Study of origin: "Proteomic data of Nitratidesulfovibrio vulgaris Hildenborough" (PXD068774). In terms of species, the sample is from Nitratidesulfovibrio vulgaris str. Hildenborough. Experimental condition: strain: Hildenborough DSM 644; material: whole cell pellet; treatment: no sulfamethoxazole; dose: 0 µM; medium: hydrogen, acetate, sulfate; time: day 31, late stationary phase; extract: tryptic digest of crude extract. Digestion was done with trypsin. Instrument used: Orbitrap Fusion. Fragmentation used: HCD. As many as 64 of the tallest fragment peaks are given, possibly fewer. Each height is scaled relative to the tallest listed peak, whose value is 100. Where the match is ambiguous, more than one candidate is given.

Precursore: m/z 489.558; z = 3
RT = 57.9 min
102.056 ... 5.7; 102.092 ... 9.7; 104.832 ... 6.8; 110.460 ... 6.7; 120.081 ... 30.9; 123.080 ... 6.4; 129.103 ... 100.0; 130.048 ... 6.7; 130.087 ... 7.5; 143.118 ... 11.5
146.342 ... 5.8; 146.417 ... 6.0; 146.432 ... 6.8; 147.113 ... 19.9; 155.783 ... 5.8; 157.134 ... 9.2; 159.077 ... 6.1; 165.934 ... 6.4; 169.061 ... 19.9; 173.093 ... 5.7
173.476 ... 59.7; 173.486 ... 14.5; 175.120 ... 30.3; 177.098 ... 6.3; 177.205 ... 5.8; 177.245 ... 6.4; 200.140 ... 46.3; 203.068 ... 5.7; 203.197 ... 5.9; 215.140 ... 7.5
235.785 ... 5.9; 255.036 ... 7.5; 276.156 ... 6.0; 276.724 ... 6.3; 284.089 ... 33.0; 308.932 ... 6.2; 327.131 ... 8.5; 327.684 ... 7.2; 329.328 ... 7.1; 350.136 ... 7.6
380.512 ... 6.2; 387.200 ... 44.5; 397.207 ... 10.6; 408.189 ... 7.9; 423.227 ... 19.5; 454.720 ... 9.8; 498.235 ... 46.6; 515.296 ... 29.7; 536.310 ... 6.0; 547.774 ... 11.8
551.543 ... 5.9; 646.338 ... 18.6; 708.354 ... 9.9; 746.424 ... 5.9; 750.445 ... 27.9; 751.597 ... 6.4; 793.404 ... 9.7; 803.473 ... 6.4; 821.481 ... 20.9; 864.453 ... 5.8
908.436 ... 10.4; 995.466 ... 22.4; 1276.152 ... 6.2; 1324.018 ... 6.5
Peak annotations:
498.235  y8^2
387.200  y3
284.089  b3-18
120.081  imm F
175.120  y1
515.296  y4
995.466  y8
169.061  b2-18
646.338  y5
547.774  y9^2
397.207  y6^2
908.436  y7
454.720  y7^2
793.404  y6
350.136  SDF internal
159.077  a2
102.056  a1
Peptide call: EGDAVSDFMKPDR, 99%
Chemical formula: C61H95N17O23S; Explained intensity: 38%; Bond coverage: 8 of 12; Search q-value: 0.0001; Source protein: UDP-glucose 6-dehydrogenase (ugd, Q72AT3); Order taken from the database: E1-A4, P11-D12